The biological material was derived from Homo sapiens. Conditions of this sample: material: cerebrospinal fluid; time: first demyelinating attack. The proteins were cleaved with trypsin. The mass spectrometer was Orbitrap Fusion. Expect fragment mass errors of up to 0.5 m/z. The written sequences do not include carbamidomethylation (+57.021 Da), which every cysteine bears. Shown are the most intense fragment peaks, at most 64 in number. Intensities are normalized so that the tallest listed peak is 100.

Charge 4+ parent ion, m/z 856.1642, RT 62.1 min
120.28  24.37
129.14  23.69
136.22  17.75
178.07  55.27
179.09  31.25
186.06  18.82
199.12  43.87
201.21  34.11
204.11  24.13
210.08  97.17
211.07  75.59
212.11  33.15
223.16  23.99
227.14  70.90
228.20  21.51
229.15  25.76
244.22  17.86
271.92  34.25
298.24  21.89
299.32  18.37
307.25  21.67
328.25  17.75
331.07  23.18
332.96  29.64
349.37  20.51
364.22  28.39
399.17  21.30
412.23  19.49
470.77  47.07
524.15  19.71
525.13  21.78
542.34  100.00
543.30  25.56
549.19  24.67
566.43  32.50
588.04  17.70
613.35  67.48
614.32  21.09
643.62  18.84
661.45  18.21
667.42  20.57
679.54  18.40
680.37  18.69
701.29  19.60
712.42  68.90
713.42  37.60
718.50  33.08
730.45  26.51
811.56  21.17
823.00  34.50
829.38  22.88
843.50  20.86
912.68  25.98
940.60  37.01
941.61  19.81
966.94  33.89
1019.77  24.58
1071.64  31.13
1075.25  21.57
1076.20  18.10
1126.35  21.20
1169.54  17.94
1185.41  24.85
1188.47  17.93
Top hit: VQALNDMGFAPEPAVVM[Oxidation]GHSGEDLPMVAPGNVR, 0.85
PTMs: oxidation on M17
Chemical formula: C147H233N41O47S3
Theoretical neutral mass: 3420.6265 Da
Bond coverage: 11 of 32
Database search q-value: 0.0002
From protein: Neuronal cell adhesion molecule (NRCAM, Q92823)
Position in protein: 821-853
Taxon: Homo sapiens
Observed mass: 3420.628 Da
Identified fragments:
120.28  24.37 immonium F
129.14  23.69 n/a
136.22  17.75 n/a
178.07  55.27 n/a
179.09  31.25 n/a
186.06  18.82 n/a
199.12  43.87 n/a
201.21  34.11 n/a
204.11  24.13 n/a
210.08  97.17 b2-H2O
211.07  75.59 n/a
212.11  33.15 n/a
223.16  23.99 y4²⁺
227.14  70.90 n/a
228.20  21.51 n/a
229.15  25.76 n/a
244.22  17.86 n/a
271.92  34.25 y5²⁺
298.24  21.89 n/a
299.32  18.37 n/a
307.25  21.67 y6²⁺
328.25  17.75 n/a
331.07  23.18 n/a
332.96  29.64 n/a
349.37  20.51 n/a
364.22  28.39 n/a
399.17  21.30 n/a
412.23  19.49 b4
470.77  47.07 y9²⁺
524.15  19.71 n/a
525.13  21.78 n/a
542.34  100.00 y5
543.30  25.56 y5+i
549.19  24.67 n/a
566.43  32.50 n/a
588.04  17.70 n/a
613.35  67.48 y6
614.32  21.09 y6+i
643.62  18.84 n/a
661.45  18.21 n/a
667.42  20.57 n/a
679.54  18.40 n/a
680.37  18.69 n/a
701.29  19.60 n/a
712.42  68.90 y7
713.42  37.60 y7+i
718.50  33.08 n/a
730.45  26.51 n/a
811.56  21.17 b16-H2O²⁺ or b8-H2O
823.00  34.50 n/a
829.38  22.88 b8
843.50  20.86 y8
912.68  25.98 n/a
940.60  37.01 y9
941.61  19.81 n/a
966.94  33.89 n/a
1019.77  24.58 n/a
1071.64  31.13 n/a
1075.25  21.57 y21²⁺
1076.20  18.10 n/a
1126.35  21.20 n/a
1169.54  17.94 n/a
1185.41  24.85 b23²⁺
1188.47  17.93 y23²⁺